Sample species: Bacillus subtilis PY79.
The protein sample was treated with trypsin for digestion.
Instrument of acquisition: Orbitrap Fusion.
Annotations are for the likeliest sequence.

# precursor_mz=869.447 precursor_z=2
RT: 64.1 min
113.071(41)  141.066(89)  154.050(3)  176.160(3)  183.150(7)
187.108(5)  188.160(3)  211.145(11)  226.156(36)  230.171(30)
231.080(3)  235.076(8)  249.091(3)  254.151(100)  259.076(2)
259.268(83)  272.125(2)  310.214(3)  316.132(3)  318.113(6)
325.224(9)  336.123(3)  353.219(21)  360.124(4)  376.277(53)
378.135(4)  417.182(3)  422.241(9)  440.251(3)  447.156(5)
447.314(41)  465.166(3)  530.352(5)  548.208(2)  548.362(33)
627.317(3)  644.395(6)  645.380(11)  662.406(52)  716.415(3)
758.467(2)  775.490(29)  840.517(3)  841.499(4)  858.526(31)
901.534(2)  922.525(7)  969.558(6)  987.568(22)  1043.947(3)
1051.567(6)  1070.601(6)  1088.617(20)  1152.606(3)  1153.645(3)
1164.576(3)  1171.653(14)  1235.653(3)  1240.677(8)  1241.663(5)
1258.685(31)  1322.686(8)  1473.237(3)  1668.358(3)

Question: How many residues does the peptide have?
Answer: 13 residues.

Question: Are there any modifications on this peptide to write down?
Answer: Yes, the peptide bears acetylation on the N-terminus, oxidation on M5, oxidation on M8 and a TMT 6/10/11-plex tag on K13.

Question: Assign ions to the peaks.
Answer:
ion	m/z
y1	376.277
y2	447.314
y3	548.362
y4	662.406
y5	775.490
y6	922.525
y7	1051.567
y8	1152.606
y3-H2O	530.352
y4-H2O	644.395
y4-NH3	645.380
y5-NH3	758.467
y6-CH4SO	858.526
y7-CH4SO	987.568
y8-CH4SO	1088.617
y9-CH4SO	1235.653
y10-CH4SO	1322.686
SM[+15.9949]T-H2O internal	318.113
SM[+15.9949]T internal	336.123
M[+15.9949]TE-H2O internal	360.124
M[+15.9949]TE internal	378.135
SM[+15.9949]TE internal	465.166
intact tag	230.171

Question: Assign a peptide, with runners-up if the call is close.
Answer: [+42.0106]-PLVSM[+15.9949]TEM[+15.9949]LNTAK[+229.1629] [probable, 90%]